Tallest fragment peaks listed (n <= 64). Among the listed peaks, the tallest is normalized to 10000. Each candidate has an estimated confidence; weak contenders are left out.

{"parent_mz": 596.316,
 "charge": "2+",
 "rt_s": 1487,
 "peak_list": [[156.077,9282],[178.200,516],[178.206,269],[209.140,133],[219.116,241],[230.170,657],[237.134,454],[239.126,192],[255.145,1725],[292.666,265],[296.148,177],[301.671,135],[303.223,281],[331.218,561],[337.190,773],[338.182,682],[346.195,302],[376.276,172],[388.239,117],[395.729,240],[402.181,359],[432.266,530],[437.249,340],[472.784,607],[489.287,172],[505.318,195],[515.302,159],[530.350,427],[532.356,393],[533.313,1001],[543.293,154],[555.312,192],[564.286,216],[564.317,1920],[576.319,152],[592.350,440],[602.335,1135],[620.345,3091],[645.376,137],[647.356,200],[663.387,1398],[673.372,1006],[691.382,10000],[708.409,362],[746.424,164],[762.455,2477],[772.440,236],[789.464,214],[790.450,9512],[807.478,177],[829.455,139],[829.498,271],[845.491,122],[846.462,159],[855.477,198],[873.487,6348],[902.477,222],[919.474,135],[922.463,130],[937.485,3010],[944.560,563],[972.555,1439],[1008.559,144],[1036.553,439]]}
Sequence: (+229.16)-TTTSAVM(+15.99)VH
Confidence: near certain, 99%
Mods: a TMT 6/10/11-plex tag on the N-terminus and oxidation on M7
Calculated mass: 1190.6168 Da
Share of listed intensity explained: 87%
Backbone bonds with an ion: 8 of 8
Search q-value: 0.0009
Organism: Mus musculus
Precursor neutral mass: 1190.617 Da
Specificity: one end was not made by the enzyme
Explained peaks: 156.077: y1, 255.145: y2, 402.181: y3, 331.218: b1, 432.266: b2, 533.313: b3, 620.345: b4, 691.382: b5, 790.450: b6, 937.485: b7, 1036.553: b8, 237.134: y2-H2O, 338.182: y3-CH4SO, 437.249: y4-CH4SO, 515.302: b3-H2O, 602.335: b4-H2O, 673.372: b5-H2O, 772.440: b6-H2O, 873.487: b7-CH4SO, 919.474: b7-H2O, 972.555: b8-CH4SO, 303.223: a1, 505.318: a3, 592.350: a4, 663.387: a5, 762.455: a6, 1008.559: a8, 564.317: prec-CH4SO++, 230.170: whole tag

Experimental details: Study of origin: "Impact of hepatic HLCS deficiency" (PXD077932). Organism: Mus musculus. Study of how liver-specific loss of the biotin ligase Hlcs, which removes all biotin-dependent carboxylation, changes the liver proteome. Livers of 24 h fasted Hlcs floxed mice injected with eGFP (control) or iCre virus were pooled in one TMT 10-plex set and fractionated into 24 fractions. Sample conditions: run type: fraction series; material: liver; genotype: Hlcs floxed; time: 24 h fasted; tmt mix: eGFP-injected control and iCre-injected Hlcs liver knockout; fraction: 23. Proteins were cut into peptides with trypsin. Spectra from Orbitrap Fusion Lumos, fragmentation method HCD.